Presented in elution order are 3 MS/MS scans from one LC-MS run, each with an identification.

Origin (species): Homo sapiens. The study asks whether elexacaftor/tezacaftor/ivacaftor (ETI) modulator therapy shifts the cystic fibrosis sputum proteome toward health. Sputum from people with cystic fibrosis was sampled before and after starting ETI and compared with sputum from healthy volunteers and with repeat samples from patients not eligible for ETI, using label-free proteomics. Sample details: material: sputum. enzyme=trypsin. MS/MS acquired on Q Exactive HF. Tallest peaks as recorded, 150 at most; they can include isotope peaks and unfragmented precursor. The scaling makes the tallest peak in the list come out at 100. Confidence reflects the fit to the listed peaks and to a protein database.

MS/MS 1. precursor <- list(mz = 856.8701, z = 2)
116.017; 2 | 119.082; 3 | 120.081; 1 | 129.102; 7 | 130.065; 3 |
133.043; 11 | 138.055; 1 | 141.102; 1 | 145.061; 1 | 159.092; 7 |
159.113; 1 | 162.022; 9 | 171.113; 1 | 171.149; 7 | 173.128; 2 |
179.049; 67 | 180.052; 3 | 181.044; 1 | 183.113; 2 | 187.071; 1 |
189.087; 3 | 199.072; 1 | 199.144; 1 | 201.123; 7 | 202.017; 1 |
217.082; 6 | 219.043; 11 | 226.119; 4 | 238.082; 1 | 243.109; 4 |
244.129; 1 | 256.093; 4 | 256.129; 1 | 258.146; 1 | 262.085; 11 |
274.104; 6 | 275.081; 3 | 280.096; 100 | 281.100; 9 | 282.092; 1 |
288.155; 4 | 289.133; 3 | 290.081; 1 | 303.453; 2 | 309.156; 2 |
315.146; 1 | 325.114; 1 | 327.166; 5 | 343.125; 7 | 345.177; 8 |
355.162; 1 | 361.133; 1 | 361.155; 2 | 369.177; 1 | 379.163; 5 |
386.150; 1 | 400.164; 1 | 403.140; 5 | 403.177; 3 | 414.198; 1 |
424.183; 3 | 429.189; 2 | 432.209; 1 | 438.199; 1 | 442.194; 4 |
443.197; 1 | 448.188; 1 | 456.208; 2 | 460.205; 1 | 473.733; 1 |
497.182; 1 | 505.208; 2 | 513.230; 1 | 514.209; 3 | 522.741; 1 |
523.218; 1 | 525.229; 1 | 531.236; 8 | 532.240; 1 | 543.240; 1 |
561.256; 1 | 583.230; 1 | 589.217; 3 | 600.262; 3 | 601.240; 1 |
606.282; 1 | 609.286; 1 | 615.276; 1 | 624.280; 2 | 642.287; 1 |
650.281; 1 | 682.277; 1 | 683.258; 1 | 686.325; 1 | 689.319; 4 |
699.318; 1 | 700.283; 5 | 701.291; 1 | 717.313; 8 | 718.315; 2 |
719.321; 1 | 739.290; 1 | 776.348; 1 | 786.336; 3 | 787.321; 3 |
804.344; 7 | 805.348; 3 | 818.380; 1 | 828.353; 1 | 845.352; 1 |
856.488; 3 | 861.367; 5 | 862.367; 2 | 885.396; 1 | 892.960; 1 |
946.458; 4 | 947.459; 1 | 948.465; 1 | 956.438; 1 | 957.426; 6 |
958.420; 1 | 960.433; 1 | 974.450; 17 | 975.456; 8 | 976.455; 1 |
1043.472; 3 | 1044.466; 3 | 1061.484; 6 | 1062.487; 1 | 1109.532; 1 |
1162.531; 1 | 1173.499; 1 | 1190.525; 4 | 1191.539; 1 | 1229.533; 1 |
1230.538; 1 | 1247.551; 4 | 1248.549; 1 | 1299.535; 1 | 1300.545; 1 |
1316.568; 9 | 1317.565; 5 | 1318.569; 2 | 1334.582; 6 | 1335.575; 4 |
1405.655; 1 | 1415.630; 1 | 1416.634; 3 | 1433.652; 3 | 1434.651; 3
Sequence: KC(cam)NQWSGLSEGSVTC(cam)
P(correct): 0.99
Precursor error: -2.2 ppm; Taxon: Homo sapiens
Annotation:
mz,ion
133.043,imm. C(cam)
145.061,int. SG
159.092,imm. W
171.113,int. GL
173.128,int. LS-CO
179.049,y1
180.052,y1 isotope
183.113,int. LS-H2O
187.071,int. EG
189.087,int. SE-CO
199.072,int. SE-H2O
201.123,int. LS
217.082,int. SE
226.119,int. GSV-H2O
243.109,int. NQ
244.129,int. GSV
256.093,int. SEG-H2O
258.146,int. SGL
262.085,y2-H2O
274.104,int. SEG
275.081,int. C(cam)N
280.096,y2
281.100,y2 isotope
288.155,int. SVT
289.133,b2
315.146,int. QW
345.177,int. SGLS
361.133,int. SEGS
361.155,y3-H2O
379.163,y3
386.150,b3-NH3
403.140,int. C(cam)NQ
403.177,b3
429.189,int. NQW
448.188,y4-H2O
505.208,y5-H2O
513.230,b4-H2O
514.209,b4-NH3
523.218,y5
531.236,b4
532.240,b4 isotope
589.217,int. C(cam)NQW
615.276,b11-H2O^2+
624.280,b11^2+
689.319,a5
700.283,b5-NH3
701.291,b5-NH3 isotope
717.313,b5
718.315,b5 isotope
719.321,b5 2nd isotope
739.290,y7
776.348,a6
786.336,b6-H2O
787.321,b6-NH3
804.344,b6
805.348,b6 isotope
861.367,b7
862.367,b7 isotope
946.458,a8
947.459,a8 isotope
948.465,a8 2nd isotope
956.438,b8-H2O
957.426,b8-NH3
974.450,b8
975.456,b8 isotope
976.455,b8 2nd isotope
1043.472,b9-H2O
1061.484,b9
1062.487,b9 isotope
1162.531,a10
1173.499,b10-NH3
1190.525,b10
1229.533,b11-H2O
1230.538,b11-H2O isotope
1247.551,b11
1248.549,b11 isotope
1316.568,b12-H2O
1317.565,b12-H2O isotope
1318.569,b12-H2O 2nd isotope
1334.582,b12
1335.575,b12 isotope
1405.655,a13
1415.630,b13-H2O
1416.634,b13-NH3
1433.652,b13
1434.651,b13 isotope

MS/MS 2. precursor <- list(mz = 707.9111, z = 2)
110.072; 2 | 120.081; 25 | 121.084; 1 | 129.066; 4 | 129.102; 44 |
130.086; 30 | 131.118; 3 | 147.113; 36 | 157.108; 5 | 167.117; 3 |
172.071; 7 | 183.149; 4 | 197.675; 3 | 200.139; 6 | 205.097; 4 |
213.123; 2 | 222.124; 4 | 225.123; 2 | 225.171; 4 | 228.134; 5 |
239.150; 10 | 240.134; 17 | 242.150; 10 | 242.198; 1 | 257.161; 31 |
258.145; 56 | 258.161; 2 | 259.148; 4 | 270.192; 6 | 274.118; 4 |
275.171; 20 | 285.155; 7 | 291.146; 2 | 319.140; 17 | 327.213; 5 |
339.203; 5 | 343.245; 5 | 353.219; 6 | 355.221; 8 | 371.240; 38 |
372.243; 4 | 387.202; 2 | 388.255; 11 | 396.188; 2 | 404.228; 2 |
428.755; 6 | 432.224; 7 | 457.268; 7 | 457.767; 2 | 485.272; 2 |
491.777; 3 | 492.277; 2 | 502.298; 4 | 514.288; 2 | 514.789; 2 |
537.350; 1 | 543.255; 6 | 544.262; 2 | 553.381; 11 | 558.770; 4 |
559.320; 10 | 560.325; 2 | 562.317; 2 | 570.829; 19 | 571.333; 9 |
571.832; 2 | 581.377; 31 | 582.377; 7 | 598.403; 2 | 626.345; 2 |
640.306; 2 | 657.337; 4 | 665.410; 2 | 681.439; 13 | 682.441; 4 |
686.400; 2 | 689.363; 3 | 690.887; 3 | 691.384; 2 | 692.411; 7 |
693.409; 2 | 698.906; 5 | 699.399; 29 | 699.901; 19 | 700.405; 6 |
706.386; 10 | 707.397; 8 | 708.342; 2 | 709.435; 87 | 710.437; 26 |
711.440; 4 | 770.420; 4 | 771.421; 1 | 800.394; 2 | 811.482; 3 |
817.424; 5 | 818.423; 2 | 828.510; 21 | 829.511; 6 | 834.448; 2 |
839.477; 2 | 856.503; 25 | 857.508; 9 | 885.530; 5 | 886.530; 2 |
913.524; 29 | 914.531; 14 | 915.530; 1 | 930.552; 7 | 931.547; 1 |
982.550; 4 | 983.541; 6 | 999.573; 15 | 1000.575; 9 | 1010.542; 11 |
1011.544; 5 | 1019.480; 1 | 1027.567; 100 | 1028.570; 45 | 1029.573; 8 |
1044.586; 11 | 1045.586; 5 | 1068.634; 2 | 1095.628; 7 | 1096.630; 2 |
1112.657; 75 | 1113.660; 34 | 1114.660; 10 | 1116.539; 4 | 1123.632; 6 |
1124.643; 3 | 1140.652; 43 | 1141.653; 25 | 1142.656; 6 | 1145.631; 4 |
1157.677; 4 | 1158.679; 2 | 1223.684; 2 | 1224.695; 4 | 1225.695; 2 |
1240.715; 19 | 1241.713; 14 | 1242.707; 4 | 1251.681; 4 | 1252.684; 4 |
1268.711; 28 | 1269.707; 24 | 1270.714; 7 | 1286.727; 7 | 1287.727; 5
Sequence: RLTPLQFGNLQK
P(correct): 0.99
Precursor error: -1.1 ppm; Taxon: Homo sapiens
Annotation:
mz,ion
120.081,imm. F
121.084,imm. F isotope
129.102,y1-H2O
130.086,y1-NH3
147.113,y1
172.071,int. GN
200.139,int. NL-CO
205.097,int. FG
228.134,int. NL
242.150,int. LQ
242.198,a2
257.161,y2-H2O
258.145,y2-NH3
259.148,y2-NH3 isotope
270.192,b2
275.171,y2
285.155,int. GNL
319.140,int. FGN
339.203,int. PLQ
343.245,a3
355.221,b6^2+
371.240,b3
372.243,b3 isotope
388.255,y3
428.755,b7^2+
432.224,int. FGNL
457.268,b8^2+
457.767,b8^2+ isotope
485.272,y4-NH3
502.298,y4
514.288,b9^2+
514.789,b9^2+ isotope
553.381,a5
559.320,y5
560.325,y5 isotope
562.317,b10-NH3^2+
570.829,b10^2+
571.333,b10^2+ isotope
571.832,b10^2+ 2nd isotope
581.377,b5
582.377,b5 isotope
626.345,b11-NH3^2+
657.337,int. PLQFGN
689.363,y6-NH3
692.411,b6-NH3
693.409,b6-NH3 isotope
698.906,parent-H2O^2+
699.399,parent-NH3^2+
699.901,parent-NH3^2+ isotope
700.405,parent-NH3^2+ 2nd isotope
817.424,y7-NH3
818.423,y7-NH3 isotope
828.510,a7
829.511,a7 isotope
834.448,y7
839.477,b7-NH3
856.503,b7
857.508,b7 isotope
885.530,a8
886.530,a8 isotope
913.524,b8
914.531,b8 isotope
915.530,b8 2nd isotope
999.573,a9
1000.575,a9 isotope
1010.542,b9-NH3
1011.544,b9-NH3 isotope
1027.567,b9
1028.570,b9 isotope
1029.573,b9 2nd isotope
1044.586,y9
1045.586,y9 isotope
1112.657,a10
1113.660,a10 isotope
1114.660,a10 2nd isotope
1123.632,b10-NH3
1124.643,b10-NH3 isotope
1140.652,b10
1141.653,b10 isotope
1142.656,b10 2nd isotope
1145.631,y10
1240.715,y11-H2O
1241.713,y11-H2O isotope
1242.707,y11-H2O 2nd isotope
1251.681,b11-NH3
1252.684,b11-NH3 isotope
1268.711,b11
1269.707,b11 isotope
1270.714,b11 2nd isotope

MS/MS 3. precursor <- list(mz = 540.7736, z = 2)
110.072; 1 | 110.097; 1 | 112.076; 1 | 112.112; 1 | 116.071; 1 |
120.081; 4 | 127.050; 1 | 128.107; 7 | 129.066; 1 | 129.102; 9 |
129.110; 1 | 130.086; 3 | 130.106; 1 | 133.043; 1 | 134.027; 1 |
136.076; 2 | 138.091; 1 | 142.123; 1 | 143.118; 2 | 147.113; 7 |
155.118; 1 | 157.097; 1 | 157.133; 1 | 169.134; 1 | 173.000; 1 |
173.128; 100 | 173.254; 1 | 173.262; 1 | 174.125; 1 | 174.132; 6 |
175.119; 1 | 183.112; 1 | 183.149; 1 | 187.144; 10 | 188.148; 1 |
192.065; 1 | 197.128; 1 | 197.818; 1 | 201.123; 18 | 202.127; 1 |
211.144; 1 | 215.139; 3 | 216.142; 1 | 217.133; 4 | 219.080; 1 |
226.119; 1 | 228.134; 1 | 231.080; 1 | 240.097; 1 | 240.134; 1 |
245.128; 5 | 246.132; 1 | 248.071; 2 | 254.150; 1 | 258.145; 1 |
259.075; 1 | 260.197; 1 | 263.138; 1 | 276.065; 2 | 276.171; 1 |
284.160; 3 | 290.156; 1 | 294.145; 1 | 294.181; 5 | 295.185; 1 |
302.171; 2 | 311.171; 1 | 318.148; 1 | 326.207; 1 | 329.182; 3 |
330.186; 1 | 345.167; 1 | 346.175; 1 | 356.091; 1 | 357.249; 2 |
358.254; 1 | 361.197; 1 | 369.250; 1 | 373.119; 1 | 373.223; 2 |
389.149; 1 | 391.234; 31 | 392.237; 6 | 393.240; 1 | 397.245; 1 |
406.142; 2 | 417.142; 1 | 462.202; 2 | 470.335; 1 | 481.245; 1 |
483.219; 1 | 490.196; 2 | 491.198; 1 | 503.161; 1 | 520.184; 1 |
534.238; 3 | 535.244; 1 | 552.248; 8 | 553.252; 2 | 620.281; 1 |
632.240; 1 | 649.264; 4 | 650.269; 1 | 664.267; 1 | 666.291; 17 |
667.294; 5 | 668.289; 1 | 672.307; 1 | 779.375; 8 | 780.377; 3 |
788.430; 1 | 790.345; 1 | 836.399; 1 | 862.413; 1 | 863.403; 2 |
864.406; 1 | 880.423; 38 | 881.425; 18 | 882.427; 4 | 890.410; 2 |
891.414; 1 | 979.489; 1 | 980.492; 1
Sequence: TVTIN(deam)C(cam)PFK
P(correct): 0.99
Precursor error: +0.5 ppm; Taxon: Homo sapiens
Annotation:
mz,ion
120.081,imm. F
129.102,y1-H2O
130.086,y1-NH3
130.106,y1-H2O isotope
133.043,imm. C(cam)
147.113,y1
173.128,a2
183.112,b2-H2O
187.144,int. TI-CO
188.148,int. TI-CO isotope
197.128,int. TI-H2O
201.123,b2
202.127,b2 isotope
215.139,int. TI
216.142,int. TI isotope
217.133,int. PF-CO
245.128,int. PF
246.132,int. PF isotope
248.071,int. N(deam)C(cam)-CO
276.065,int. N(deam)C(cam)
276.171,y2-H2O
284.160,b3-H2O
294.181,y2
295.185,y2 isotope
302.171,b3
373.119,int. N(deam)C(cam)P
373.223,y3-H2O
389.149,int. IN(deam)C(cam)
391.234,y3
392.237,y3 isotope
393.240,y3 2nd isotope
397.245,b4-H2O
481.245,y8-H2O^2+
490.196,int. TIN(deam)C(cam)
491.198,int. TIN(deam)C(cam) isotope
520.184,int. N(deam)C(cam)PF
534.238,y4-NH3
535.244,y4-NH3 isotope
649.264,y5-NH3
650.269,y5-NH3 isotope
666.291,y5
667.294,y5 isotope
672.307,b6-H2O
779.375,y6
780.377,y6 isotope
862.413,y7-H2O
863.403,y7-NH3
864.406,y7-NH3 isotope
880.423,y7
881.425,y7 isotope
882.427,y7 2nd isotope
979.489,y8
980.492,y8 isotope